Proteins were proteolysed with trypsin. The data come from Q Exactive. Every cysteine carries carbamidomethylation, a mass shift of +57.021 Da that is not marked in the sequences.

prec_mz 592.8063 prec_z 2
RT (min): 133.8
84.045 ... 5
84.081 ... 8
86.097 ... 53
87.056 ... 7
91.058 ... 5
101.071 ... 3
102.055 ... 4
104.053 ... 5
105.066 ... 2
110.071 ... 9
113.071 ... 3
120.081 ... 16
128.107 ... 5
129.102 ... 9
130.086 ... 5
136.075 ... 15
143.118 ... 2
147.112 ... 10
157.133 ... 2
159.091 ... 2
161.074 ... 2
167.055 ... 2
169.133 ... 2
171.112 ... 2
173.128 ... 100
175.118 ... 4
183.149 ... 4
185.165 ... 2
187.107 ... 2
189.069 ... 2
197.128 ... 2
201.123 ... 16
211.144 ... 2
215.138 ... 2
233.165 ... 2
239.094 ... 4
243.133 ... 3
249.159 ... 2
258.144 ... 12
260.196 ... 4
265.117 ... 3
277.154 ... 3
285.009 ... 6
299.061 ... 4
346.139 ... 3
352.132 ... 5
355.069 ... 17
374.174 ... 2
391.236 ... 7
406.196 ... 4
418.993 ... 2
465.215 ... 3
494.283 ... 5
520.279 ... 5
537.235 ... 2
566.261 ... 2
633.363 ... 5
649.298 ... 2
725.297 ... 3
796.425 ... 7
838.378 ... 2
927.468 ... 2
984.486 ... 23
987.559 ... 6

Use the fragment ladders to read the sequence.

With m/z 592.8063 and charge 2+, the precursor has a neutral mass of 1183.598 Da.

Series: y; read from: C-terminus; start: water plus a proton (19.018):
y1 147.112: +128.094 = K
y2 260.196: +113.084 = L/I
y3 391.236: +131.040 = M
y4 520.279: +129.043 = E
y5 633.363: +113.084 = L/I
y6 796.425: +163.062 = Y
y7 927.468: +131.043 = M
y8 984.486: +57.018 = G
From the last y ion up to MH+: 200.12 = a gap, perhaps L/I + S, or T + V

b series, reading in from the N-terminus, initial value a proton (1.007):
b2 201.123: +200.116 = a gap, perhaps L/I + S, or T + V
b3 258.144: +57.021 = G

Combined: <200.116>GMYLEMLK. These steps give only the mass of each gap. L stands for leucine or isoleucine, which have the same mass.

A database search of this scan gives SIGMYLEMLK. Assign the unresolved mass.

SI weighs 200.116, for the gap of 200.116.
Total: 1183.598 Da calculated, 1183.598 Da from the precursor.

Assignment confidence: 0.99
Peak labels: imm(E-18) 84.045 | imm(K-17) 84.081 | imm(L/I) 86.097 | imm(E) 102.055 | imm(M) 104.053 | y1-18 129.102 | y1-17 130.086 | imm(Y) 136.075 | internal IG-28 143.118 | y1 147.112 | internal GM-28 161.074 | internal IG 171.112 | a2 173.128 | internal GM 189.069 | b2 201.123 | internal LE-28 215.138 | internal LE 243.133 | internal YL-28 249.159 | b3 258.144 | y2 260.196 | internal YL 277.154 | internal GMY 352.132 | internal LEM 374.174 | y3 391.236 | internal YLE 406.196 | internal IGMY 465.215 | y4 520.279 | internal MYLE 537.235 | y5 633.363 | y6 796.425 | y7 927.468 | y8 984.486